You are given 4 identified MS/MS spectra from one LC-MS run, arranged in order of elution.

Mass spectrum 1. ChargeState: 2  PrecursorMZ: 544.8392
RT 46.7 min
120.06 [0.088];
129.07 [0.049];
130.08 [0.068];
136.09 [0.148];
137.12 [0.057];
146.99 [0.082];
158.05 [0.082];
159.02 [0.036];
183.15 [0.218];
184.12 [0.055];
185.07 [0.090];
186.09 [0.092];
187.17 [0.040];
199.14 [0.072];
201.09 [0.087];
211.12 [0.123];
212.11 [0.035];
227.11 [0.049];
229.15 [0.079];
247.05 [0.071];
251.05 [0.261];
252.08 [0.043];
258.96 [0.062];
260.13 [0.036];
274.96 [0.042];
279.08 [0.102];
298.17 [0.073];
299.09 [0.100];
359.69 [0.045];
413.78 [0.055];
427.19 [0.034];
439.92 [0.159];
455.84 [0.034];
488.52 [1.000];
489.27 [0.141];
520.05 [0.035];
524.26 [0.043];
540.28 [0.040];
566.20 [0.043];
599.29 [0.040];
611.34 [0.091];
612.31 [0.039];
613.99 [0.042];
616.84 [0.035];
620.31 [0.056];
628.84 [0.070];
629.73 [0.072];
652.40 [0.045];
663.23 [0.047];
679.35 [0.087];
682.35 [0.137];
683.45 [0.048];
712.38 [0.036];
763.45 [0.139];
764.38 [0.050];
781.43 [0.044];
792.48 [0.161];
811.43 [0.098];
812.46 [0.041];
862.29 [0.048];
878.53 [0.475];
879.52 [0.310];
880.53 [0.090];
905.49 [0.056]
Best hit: LPPEQILLR(+10)
Confidence in the match: near certain
Intensity explained: 43%
Cleavages seen: 7 of 8
Protein: Fimbrin (SAC6, P32599)
Observed mass: 1087.664 Da
Peak identities: 185.07 (y1) | 298.17 (y2) | 524.26 (y4) | 652.40 (y5) | 781.43 (y6) | 878.53 (y7) | 439.92 (y7++) | 488.52 (y8++) | 211.12 (b2) | 183.15 (a2) | 763.45 (y6-H2O or a7) | 879.52 (y7 iso1)

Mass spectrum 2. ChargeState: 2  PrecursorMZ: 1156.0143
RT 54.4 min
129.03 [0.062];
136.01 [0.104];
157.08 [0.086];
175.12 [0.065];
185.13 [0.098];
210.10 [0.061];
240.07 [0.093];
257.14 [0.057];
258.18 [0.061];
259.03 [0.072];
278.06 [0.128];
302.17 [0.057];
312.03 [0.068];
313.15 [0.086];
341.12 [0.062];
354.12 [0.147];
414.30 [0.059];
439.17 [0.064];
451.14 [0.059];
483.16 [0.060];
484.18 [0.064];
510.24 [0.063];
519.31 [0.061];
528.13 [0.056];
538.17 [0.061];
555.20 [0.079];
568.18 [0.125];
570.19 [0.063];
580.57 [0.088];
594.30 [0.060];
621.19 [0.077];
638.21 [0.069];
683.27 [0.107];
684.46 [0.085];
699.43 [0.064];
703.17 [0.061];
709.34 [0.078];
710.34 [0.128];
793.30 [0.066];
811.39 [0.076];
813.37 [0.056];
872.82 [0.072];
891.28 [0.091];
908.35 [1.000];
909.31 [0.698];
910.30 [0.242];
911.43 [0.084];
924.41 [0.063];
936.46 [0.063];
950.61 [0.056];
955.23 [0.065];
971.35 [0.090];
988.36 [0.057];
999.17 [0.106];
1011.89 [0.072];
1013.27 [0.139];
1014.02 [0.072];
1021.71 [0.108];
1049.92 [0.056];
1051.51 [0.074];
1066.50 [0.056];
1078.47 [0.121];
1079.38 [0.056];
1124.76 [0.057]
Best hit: YGGYNTAM(ox)NPFGIPQDEYTR as its M+1 isotope
Confidence in the match: near certain
Intensity explained: 51%
Cleavages seen: 10 of 19
Protein: DNA damage-inducible protein 1 (DDI1, P40087)
Observed mass: 2310.014 Da (M+1 peak)
Peak identities: 175.12 (y1) | 439.17 (y3) | 568.18 (y4) | 683.27 (y5) | 811.39 (y6) | 908.35 (y7) | 1078.47 (y9) | 278.06 (b3) | 555.20 (b5) | 988.36 (b9) | 157.08 (y1-H2O) | 258.18 (y2-H2O) | 259.03 (y2-NH3) | 793.30 (y6-H2O) | 891.28 (y7-NH3) | 538.17 (b5-NH3) | 638.21 (b6-H2O) | 709.34 (b7-H2O) | 710.34 (b7-NH3) | 971.35 (b9-NH3) | 909.31 (y7 iso1) | 1079.38 (y9 iso1)

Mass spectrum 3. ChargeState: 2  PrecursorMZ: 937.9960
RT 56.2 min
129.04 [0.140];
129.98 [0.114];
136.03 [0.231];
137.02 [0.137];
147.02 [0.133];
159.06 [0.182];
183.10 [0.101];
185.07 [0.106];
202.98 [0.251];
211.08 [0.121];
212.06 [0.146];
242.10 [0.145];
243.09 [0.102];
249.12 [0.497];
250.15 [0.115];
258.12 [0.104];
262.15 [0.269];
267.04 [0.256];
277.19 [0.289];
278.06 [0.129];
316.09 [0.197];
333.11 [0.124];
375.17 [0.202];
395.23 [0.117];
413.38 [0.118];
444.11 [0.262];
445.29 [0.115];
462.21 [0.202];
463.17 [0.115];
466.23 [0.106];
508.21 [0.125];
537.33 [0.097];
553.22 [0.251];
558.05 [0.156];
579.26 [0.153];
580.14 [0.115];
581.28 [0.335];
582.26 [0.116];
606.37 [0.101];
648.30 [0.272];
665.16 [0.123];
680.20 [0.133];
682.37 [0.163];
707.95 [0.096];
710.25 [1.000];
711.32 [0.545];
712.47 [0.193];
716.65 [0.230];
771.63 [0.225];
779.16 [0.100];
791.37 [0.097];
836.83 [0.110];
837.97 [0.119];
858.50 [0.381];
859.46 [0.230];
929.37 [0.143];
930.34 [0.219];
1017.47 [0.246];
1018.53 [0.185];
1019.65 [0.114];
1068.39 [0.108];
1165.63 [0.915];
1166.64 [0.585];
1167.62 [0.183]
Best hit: MALQHEPPLPIWSLDK
Confidence in the match: near certain
Intensity explained: 54%
Cleavages seen: 11 of 15
Protein: 3-isopropylmalate dehydrogenase (LEU2, P04173)
Observed mass: 1873.977 Da
Peak identities: 147.02 (y1) | 262.15 (y2) | 375.17 (y3) | 462.21 (y4) | 648.30 (y5) | 858.50 (y7) | 1165.63 (y10) | 202.98 (b2) | 316.09 (b3) | 444.11 (b4) | 581.28 (b5) | 710.25 (b6) | 1017.47 (b9) | 129.04 (y1-H2O) | 185.07 (b2-H2O) | 553.22 (a5) | 682.37 (a6) | 159.06 (W immonium) | 582.26 (b5 iso1) | 711.32 (b6 iso1) | 859.46 (y7 iso1) | 1018.53 (b9 iso1) | 1166.64 (y10 iso1)

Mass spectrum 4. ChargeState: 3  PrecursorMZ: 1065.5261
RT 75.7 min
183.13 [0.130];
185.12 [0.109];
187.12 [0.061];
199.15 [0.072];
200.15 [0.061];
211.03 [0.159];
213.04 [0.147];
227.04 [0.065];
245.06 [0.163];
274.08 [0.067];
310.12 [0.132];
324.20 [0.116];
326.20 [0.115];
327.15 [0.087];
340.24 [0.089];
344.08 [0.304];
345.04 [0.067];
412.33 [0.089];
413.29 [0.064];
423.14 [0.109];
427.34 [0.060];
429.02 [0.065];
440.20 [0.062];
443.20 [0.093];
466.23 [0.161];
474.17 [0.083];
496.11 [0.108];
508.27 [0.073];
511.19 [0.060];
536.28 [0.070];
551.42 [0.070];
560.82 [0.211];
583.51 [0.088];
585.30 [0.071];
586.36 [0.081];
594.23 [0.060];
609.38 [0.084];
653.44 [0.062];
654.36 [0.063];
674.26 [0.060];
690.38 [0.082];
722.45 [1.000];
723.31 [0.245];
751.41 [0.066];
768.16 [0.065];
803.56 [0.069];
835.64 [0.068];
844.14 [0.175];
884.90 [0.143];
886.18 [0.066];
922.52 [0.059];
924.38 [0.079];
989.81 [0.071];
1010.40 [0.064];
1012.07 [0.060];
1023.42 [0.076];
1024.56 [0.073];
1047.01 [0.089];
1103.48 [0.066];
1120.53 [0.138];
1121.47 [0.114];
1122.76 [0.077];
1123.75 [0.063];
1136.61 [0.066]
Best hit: ENTEESIIADLPLPDLPPEPPTELSDSFK as its M+1 isotope
Confidence in the match: near certain
Intensity explained: 31%
Cleavages seen: 8 of 28
Observed mass: 3193.556 Da (M+1 peak)
Peak identities: 496.11 (y4) | 1023.42 (y9) | 1120.53 (y10) | 560.82 (y10++) | 722.45 (y13++) | 884.90 (y16++) | 1047.01 (y19++) | 474.17 (b4) | 690.38 (b6) | 1103.48 (y10-NH3) | 227.04 (b2-NH3) | 1121.47 (y10 iso1)

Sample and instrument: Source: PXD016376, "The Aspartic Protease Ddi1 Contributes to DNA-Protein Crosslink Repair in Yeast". Organism(s): Saccharomyces cerevisiae. Conditions of this sample: material: chromatin fraction. The sample was digested using trypsin. MS/MS on Orbitrap Fusion, fragmentation by HCD. Fragments were measured at unit resolution, so match them within 0.5 m/z.